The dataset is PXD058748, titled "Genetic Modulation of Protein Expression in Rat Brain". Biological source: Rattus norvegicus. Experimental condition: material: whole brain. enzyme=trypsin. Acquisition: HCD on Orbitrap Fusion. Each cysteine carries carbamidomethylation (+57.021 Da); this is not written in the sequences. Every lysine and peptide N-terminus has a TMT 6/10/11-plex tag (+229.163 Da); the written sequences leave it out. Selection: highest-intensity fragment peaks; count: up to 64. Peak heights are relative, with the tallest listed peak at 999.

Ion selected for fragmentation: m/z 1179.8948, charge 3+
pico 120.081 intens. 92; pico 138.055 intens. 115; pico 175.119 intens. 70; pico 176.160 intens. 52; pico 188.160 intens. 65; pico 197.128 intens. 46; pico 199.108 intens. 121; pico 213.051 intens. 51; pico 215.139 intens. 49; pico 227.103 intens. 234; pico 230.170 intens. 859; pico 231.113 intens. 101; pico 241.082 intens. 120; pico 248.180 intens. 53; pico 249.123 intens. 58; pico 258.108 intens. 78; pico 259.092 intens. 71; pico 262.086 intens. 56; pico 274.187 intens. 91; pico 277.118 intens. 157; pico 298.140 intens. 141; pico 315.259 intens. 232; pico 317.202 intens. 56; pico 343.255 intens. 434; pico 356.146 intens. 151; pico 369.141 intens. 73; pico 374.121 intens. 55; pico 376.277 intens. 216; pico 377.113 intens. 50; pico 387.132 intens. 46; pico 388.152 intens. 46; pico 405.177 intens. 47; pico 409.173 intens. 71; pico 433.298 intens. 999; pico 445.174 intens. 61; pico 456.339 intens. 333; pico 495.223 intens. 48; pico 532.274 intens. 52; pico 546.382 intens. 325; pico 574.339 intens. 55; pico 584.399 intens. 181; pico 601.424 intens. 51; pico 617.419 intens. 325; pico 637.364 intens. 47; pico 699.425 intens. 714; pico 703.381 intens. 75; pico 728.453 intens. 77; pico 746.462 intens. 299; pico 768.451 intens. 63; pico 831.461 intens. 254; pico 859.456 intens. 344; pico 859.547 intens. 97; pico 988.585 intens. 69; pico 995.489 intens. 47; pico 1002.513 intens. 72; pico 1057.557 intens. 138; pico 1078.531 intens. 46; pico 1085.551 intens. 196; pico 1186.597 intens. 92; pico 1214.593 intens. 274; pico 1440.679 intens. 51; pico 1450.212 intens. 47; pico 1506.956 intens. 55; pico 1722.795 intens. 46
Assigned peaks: 120.08 imm. F; 199.11 PE-CO internal; 227.10 PE internal; 230.17 whole tag; 241.08 EE-H2O internal; 249.12 FE-CO internal; 258.11 EQ internal; 259.09 EE internal; 262.09 M(ox)N internal; 277.12 FE internal; 298.14 PEA internal; 315.26 a_1; 343.26 b_1; 356.15 PEE internal; 374.12 DEE internal; 376.28 y_1; 377.11 M(ox)ND internal; 387.13 CPE internal; 405.18 EQF internal; 433.30 y_2; 445.17 PEAM(ox) internal; 456.34 b_2; 546.38 y_3; 584.40 b_3; 617.42 y_4; 699.43 b_4; 728.45 y_5-H2O; 746.46 y_5; 831.46 a_5; 859.46 b_5; 859.55 y_6; 988.59 y_7; 1057.56 a_7; 1085.55 b_7; 1186.60 a_8; 1214.59 b_8; 1440.68 b_10
Leading candidate: ILQDCPEEPEAM(ox)NDEEQFEEIEAIGK 0.99
Calculated monoisotopic mass: 3536.6580 Da
Mass error: +1.3 ppm
Share of listed intensity explained: 83%
Backbone bonds with an ion: 15 of 25
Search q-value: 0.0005
Observed mass: 3536.663 Da
Residues whose order the peaks leave open: P6-E7, P9-E10, A11-E19